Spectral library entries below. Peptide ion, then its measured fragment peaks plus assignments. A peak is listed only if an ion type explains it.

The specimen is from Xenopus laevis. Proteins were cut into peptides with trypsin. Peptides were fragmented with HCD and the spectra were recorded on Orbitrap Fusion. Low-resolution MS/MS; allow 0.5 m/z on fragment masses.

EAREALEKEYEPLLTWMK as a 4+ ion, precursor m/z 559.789
136.05,731 "imm Y"
147.11,337 "y1"
159.09,357 "imm W"
260.10,313 "y2-H2O"
278.11,467 "y2"
329.09,146 "a3"
444.71,337 "y7(2+)"
464.16,492 "y3"
486.25,170 "b4"
565.16,797 "y4"
601.37,525 "b10-H2O(2+)"
670.26,358 "b6"
674.89,761 "b11(2+)"
678.26,999 "y5"
723.31,289 "b12(2+)"
780.08,350 "b13(2+)"
799.34,658 "b7"
800.32,219 "b7+i"
888.41,177 "y7"
927.36,191 "b8"
1056.53,146 "b9"
Confidence: almost certain, 99%

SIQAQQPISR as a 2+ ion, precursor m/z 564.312
173.04,999 "a2"
175.13,166 "y1"
201.03,359 "b2"
262.05,174 "y2"
311.10,216 "b3-H2O"
329.14,237 "b3"
382.18,75 "b4-H2O"
400.13,110 "b4"
472.16,926 "y4"
473.17,187 "y4+i"
583.18,122 "y5-NH3"
600.25,339 "y5"
601.16,121 "y5+i"
728.27,354 "y6"
799.23,660 "y7"
800.34,397 "y7+i"
909.35,61 "y8-H2O"
910.37,165 "y8-NH3"
911.39,99 "y8-NH3+i"
927.38,533 "y8"
928.40,374 "y8+i"
Confidence: almost certain, 99%